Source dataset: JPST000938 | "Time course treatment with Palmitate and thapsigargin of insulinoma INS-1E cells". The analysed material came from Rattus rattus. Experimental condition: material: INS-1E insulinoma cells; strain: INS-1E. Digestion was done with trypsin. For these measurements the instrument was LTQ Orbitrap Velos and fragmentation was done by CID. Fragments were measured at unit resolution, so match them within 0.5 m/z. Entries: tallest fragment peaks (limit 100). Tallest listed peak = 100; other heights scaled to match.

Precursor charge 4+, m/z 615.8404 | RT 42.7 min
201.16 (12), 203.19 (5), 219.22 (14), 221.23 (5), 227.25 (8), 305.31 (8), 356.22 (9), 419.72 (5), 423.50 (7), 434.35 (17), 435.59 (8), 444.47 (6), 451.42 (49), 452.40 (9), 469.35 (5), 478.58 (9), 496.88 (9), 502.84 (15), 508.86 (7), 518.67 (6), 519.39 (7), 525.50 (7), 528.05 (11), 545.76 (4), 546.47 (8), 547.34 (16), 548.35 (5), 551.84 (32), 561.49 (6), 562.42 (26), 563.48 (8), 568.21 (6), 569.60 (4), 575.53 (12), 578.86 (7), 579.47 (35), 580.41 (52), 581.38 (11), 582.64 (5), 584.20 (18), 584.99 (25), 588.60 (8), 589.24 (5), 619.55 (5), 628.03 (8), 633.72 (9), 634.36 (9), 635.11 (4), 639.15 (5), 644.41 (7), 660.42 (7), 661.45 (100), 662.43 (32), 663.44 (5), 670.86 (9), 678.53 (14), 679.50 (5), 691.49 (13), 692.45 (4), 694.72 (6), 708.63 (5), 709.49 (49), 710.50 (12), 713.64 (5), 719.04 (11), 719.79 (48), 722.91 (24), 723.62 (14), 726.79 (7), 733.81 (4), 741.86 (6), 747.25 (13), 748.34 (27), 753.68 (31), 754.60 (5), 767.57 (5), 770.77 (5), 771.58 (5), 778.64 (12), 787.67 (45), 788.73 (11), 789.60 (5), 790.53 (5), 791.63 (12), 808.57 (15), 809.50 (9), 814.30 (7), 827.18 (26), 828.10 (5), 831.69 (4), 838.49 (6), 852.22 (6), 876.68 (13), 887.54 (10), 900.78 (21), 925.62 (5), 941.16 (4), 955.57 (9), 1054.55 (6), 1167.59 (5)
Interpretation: [+304.2054]-ELNPEEGK[+304.2054]M[+15.9949]VEEK[+304.2054]
Reliability: near certain
Mods: an iTRAQ 8-plex tag on the N-terminus, an iTRAQ 8-plex tag on K8, oxidation on M9 and an iTRAQ 8-plex tag on K13
Formula: C85[13C]21H178N25[15N]3O35S
Precursor mass error: -0.8 ppm
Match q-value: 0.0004
Observed mass: 2459.332 Da
Stretches of unproven order: G7-K8
Fragment annotation:
661.45,b3
580.41,y2
709.49,y3
451.42,y1
787.67,y8(2+)
662.43,b3 M+1
753.68,b8(2+)
562.42,y2-18
827.18,b9(2+)
722.91,y7(2+)
900.78,y10(2+)
434.35,b1
547.34,b2
808.57,y4
876.68,b10(2+)
691.49,y3-18
778.64,y8-18(2+)
710.50,y3 M+1
581.38,y2 M+1
887.54,b5
809.50,y4 M+1
452.40,y1 M+1
478.58,y5(2+)
955.57,y5
508.86,b6(2+)
519.39,a2
644.41,b3-17
852.22,y9(2+)
548.35,b2 M+1
941.16,b11(2+)